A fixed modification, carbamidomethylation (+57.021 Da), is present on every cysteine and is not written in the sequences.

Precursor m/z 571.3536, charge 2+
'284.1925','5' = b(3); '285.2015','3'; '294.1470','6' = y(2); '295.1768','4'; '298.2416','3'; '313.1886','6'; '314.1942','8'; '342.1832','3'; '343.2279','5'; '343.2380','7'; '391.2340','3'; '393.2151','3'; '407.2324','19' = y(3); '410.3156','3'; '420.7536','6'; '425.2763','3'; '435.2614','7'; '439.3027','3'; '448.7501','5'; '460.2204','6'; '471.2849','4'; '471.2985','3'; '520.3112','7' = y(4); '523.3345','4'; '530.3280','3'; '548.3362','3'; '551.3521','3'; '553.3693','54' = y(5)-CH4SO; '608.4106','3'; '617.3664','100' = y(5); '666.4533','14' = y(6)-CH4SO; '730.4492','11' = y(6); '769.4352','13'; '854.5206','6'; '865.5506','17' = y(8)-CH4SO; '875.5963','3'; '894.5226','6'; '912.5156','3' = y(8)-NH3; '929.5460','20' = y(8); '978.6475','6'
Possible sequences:
* VLAQIPILM[Oxidation]K - confident
Mods: oxidation on M9 | Calculated mass: 1140.6941 Da | Mass error: -1.2 ppm | Explained intensity: 65% | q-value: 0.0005 | Measured neutral mass: 1140.693 Da

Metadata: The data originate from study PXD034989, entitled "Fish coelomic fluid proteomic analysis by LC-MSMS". enzyme=trypsin. The spectra were recorded on timsTOF Pro.